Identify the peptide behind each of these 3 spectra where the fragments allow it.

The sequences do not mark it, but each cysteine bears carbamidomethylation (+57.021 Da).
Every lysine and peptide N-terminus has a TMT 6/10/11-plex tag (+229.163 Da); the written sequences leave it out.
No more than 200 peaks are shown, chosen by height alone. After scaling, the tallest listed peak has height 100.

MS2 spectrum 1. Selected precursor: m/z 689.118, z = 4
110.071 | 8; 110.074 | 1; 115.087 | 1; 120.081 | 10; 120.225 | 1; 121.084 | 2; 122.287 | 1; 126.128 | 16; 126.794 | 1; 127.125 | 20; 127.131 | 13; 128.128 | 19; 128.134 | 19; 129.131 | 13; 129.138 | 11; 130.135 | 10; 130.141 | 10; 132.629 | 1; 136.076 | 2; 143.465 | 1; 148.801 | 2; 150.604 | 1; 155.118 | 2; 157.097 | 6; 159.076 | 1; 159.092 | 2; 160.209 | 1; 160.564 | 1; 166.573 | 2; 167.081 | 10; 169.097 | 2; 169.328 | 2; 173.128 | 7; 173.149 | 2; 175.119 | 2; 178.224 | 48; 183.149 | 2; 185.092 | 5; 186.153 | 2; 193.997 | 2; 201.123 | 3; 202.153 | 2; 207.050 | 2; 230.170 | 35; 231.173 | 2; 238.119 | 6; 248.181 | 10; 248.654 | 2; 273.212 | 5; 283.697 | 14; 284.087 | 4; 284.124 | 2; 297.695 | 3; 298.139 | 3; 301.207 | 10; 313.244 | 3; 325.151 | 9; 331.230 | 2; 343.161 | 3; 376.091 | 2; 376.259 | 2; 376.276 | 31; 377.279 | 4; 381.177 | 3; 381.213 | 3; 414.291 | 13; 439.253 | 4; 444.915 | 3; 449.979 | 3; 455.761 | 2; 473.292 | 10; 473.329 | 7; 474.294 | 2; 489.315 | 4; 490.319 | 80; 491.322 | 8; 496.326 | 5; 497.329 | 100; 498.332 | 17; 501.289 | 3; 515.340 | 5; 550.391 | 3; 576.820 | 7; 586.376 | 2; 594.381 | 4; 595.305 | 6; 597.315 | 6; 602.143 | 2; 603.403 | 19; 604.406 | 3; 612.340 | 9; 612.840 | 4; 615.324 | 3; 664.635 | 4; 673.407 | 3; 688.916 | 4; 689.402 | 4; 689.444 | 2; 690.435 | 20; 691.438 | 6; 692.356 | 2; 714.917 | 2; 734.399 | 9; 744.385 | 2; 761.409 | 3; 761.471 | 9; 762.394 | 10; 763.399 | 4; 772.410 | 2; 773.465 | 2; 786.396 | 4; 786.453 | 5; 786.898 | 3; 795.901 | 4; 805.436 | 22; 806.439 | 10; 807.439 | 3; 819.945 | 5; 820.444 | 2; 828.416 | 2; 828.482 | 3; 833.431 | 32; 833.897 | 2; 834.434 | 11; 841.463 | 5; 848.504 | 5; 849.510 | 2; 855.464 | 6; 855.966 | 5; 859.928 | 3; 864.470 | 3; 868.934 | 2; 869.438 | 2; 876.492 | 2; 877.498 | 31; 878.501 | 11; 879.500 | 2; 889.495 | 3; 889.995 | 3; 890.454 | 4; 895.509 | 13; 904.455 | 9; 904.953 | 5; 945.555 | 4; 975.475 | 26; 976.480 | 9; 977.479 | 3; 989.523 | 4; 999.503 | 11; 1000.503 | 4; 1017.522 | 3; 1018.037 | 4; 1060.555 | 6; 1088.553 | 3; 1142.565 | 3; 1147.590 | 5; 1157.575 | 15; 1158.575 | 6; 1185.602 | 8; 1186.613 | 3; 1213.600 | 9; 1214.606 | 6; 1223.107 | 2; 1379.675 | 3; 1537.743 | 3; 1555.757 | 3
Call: ALT[Phospho]PPADPPRYTFAPSASLNK isolated at M+1
Est. probability: 0.99
Elemental formula: C117[13C]8H197N28[15N]2O37P
Organism: Mus musculus
Fragment annotation: 120.081 = Imm-F, 121.084 = Imm-F iso1, 126.128 = reporter ion, 127.125 = reporter ion, 127.131 = reporter ion, 128.128 = reporter ion, 128.134 = reporter ion, 129.131 = reporter ion, 129.138 = reporter ion, 130.135 = reporter ion, 130.141 = reporter ion, 136.076 = Imm-Y, 157.097 = int PS-CO, 159.076 = int SA, 167.081 = int PS-H2O, 169.097 = int PA, 173.128 = int SL-CO, 185.092 = int PS, 201.123 = int SL, 230.170 = cleaved tag, 231.173 = cleaved tag iso1, 273.212 = a1, 284.124 = int PAD, 301.207 = b1, 343.161 = int PSAS, 376.276 = y1, 377.279 = y1 iso1, 381.177 = int PPAD, 414.291 = b2, 473.292 = y2-NH3, 474.294 = y2-NH3 iso1, 490.319 = y2, 491.322 = y2 iso1, 497.329 = b3-H3PO4, 498.332 = b3-H3PO4 iso1, 586.376 = y3-NH3, 594.381 = b4-H3PO4, 595.305 = b3, 603.403 = y3, 604.406 = y3 iso1, 615.324 = int PPRYT, 673.407 = y4-NH3, 692.356 = b4, 761.471 = y5, 762.394 = int PPRYTF, 763.399 = int PPRYTF iso1, 786.396 = b12-H2O^2, 786.898 = b12-H2O^2 iso1, 819.945 = b13-H3PO4^2, 820.444 = b13-H3PO4^2 iso1, 848.504 = y6, 849.510 = y6 iso1, 855.464 = b14-H3PO4^2, 855.966 = b14-H3PO4^2 iso1, 859.928 = b13-H2O^2, 868.934 = b13^2, 869.438 = b13^2 iso1, 877.498 = b7-H3PO4, 878.501 = b7-H3PO4 iso1, 879.500 = b7-H3PO4 iso2, 889.495 = y14^2, 889.995 = y14^2 iso1, 904.455 = b14^2, 904.953 = b14^2 iso1, 945.555 = y7, 975.475 = b7, 976.480 = b7 iso1, 977.479 = b7 iso2

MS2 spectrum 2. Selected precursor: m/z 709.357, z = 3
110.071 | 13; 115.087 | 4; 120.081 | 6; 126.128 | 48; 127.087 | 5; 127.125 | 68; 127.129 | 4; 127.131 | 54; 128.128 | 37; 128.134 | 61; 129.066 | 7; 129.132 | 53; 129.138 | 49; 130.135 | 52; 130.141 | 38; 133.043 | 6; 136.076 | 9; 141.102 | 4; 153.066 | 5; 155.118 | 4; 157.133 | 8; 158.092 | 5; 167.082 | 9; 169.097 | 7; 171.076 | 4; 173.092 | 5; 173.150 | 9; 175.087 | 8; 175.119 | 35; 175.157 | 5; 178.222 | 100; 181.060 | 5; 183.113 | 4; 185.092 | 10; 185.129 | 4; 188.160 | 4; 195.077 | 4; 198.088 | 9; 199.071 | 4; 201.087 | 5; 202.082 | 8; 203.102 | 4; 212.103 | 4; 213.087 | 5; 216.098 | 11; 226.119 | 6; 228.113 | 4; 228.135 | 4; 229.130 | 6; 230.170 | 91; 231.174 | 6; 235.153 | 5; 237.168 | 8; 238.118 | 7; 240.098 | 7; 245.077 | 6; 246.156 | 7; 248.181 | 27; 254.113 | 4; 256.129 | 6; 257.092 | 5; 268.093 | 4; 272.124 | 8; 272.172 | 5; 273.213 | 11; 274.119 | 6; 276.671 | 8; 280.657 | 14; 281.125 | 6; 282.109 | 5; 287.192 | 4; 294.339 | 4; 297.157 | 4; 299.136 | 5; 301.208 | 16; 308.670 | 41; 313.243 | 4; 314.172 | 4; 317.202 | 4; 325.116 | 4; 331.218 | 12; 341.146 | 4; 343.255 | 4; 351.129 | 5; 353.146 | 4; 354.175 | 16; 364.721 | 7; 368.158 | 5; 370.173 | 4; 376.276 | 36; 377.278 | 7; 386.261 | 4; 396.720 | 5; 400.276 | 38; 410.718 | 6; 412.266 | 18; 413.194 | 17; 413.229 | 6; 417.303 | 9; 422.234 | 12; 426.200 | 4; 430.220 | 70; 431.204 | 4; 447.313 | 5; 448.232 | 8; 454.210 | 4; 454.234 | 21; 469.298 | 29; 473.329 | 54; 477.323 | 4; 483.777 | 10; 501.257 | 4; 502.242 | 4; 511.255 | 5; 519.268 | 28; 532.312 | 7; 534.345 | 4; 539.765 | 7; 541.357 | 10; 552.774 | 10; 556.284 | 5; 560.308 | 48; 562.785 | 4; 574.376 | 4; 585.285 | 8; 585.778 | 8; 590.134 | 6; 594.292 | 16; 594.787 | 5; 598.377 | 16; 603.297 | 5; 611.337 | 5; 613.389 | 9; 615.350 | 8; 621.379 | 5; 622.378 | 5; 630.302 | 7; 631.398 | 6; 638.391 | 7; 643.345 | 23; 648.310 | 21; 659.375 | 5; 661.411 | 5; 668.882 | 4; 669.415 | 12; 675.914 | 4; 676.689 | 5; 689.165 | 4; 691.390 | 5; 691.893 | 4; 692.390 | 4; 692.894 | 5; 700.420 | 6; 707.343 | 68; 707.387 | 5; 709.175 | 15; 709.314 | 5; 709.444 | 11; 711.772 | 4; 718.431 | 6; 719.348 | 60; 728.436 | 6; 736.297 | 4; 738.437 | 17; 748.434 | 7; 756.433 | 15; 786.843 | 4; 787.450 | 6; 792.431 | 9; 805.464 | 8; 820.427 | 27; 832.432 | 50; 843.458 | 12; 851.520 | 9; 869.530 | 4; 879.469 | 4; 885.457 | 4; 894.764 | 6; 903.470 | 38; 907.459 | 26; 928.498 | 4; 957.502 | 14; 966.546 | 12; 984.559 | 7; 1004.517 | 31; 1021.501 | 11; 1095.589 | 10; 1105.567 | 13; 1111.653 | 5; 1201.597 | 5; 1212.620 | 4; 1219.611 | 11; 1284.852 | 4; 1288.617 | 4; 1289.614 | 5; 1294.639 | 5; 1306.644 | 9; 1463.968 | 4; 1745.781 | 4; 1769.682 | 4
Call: AVCM[Oxidation]LSNTTAIAEAW[Oxidation]AR
Est. probability: 0.90
Elemental formula: C87[13C]4H149N24[15N]O29S2
Fragment annotation: 126.128 = reporter ion, 127.125 = reporter ion, 127.129 = reporter ion, 127.131 = reporter ion, 128.128 = reporter ion, 128.134 = reporter ion, 129.132 = reporter ion, 129.138 = reporter ion, 130.135 = reporter ion, 130.141 = reporter ion, 133.043 = Imm-C(cam), 158.092 = y1-NH3, 175.119 = y1, 229.130 = y2-NH3, 230.170 = cleaved tag, 231.174 = cleaved tag iso1, 246.156 = y2, 254.113 = int AEA-H2O, 272.124 = int AEA, 273.213 = a1, 301.208 = b1, 314.172 = int IAE, 400.276 = b2, 430.220 = y3-H2O, 431.204 = y3-NH3, 448.232 = y3, 501.257 = y4-H2O, 502.242 = y4-NH3, 519.268 = y4, 532.312 = a3, 560.308 = b3, 630.302 = y5-H2O, 643.345 = b4-CH4SO, 648.310 = y5, 707.343 = b4, 719.348 = y6, 756.433 = b5-CH4SO, 792.431 = a5, 820.427 = b5, 832.432 = y7, 843.458 = b6-CH4SO, 879.469 = a6, 885.457 = y8-H2O, 903.470 = y8, 907.459 = b6, 957.502 = b7-CH4SO, 1004.517 = y9, 1021.501 = b7, 1105.567 = y10, 1201.597 = y11-H2O, 1219.611 = y11, 1289.614 = y12-NH3, 1294.639 = b10, 1306.644 = y12

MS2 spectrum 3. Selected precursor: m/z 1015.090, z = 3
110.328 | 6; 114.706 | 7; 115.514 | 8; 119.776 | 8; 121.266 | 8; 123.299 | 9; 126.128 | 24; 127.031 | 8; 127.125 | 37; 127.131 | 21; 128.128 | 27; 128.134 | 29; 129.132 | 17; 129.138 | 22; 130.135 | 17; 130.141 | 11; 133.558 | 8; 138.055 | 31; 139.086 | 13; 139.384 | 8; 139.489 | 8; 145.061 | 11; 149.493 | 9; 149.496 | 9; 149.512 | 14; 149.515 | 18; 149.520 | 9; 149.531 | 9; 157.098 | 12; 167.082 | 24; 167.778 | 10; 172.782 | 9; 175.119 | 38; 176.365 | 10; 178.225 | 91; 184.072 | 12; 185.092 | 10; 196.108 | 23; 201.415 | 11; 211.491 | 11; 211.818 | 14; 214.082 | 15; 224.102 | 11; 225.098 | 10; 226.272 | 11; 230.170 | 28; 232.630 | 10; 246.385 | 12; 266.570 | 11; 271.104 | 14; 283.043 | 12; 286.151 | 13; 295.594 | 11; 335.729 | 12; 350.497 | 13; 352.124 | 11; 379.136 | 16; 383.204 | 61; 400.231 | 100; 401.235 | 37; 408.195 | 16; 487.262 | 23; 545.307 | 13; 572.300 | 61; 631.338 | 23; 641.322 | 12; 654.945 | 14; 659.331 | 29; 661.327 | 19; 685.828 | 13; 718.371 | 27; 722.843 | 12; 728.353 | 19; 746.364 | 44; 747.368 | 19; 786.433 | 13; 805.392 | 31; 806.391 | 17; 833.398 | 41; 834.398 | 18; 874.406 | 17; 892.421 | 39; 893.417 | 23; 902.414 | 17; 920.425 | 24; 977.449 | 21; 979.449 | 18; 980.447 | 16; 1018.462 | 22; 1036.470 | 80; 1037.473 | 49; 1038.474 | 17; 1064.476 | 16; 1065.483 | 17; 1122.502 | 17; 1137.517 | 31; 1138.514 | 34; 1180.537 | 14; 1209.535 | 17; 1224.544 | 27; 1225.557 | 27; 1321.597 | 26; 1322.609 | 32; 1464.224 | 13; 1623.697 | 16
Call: GGGGNSSSSGSGSGSGSGS[Phospho]PSTGSSGSSSSPGAR isolated at M+2
Est. probability: 0.55
Not ruled out: GGGGNSSSSGSGS[Phospho]GSGSGSPSTGSSGSSSSPGAR isolated at M+2 (0.20); GGGGNSSSSGSGSGS[Phospho]GSGSPSTGSSGSSSSPGAR isolated at M+2 (0.10); GGGGNSSSSGSGSGSGS[Phospho]GSPSTGSSGSSSSPGAR isolated at M+2 (0.10)
Positional isomers that this scan does not fully resolve.
Organism: Mus musculus
Fragment annotation (best match): 126.128 = reporter ion, 127.125 = reporter ion, 127.131 = reporter ion, 128.128 = reporter ion, 128.134 = reporter ion, 129.132 = reporter ion, 129.138 = reporter ion, 130.135 = reporter ion, 130.141 = reporter ion, 145.061 = int SG, 157.098 = int PS-CO, 167.082 = int PS-H2O, 175.119 = y1, 185.092 = int PS, 230.170 = cleaved tag, 286.151 = y3-NH3, 383.204 = y4-NH3, 400.231 = y4, 401.235 = y4 iso1, 487.262 = y5, 572.300 = b5, 631.338 = a6, 641.322 = b6-H2O, 659.331 = b6, 661.327 = y7, 718.371 = a7, 728.353 = b7-H2O, 746.364 = b7, 747.368 = b7 iso1, 833.398 = b8, 834.398 = b8 iso1, 874.406 = y10-H2O, 892.421 = y10, 893.417 = y10 iso1, 902.414 = b9-H2O, 920.425 = b9, 977.449 = b10, 979.449 = y11, 980.447 = y11 iso1, 1018.462 = y12-H2O, 1036.470 = y12, 1037.473 = y12 iso1, 1038.474 = y12 iso2, 1064.476 = b11, 1065.483 = b11 iso1, 1137.517 = y13, 1138.514 = y13 iso1, 1224.544 = y14, 1225.557 = y14 iso1, 1321.597 = y15, 1322.609 = y15 iso1

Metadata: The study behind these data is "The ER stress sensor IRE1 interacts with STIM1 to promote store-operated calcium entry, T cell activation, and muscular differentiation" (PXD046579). The sample comes from Mus musculus. Sample details: strain: mouse embryonic fibroblasts; material: cells; medium: 25 mM glucose medium; extract: Fe-NTA phosphopeptide enrichment; mixed genotypes: IRE1 knockout and IRE1 knockout with IRE1-HA re-expression. Protease for the digest: trypsin. Recorded with HCD fragmentation (instrument: Orbitrap Fusion Lumos).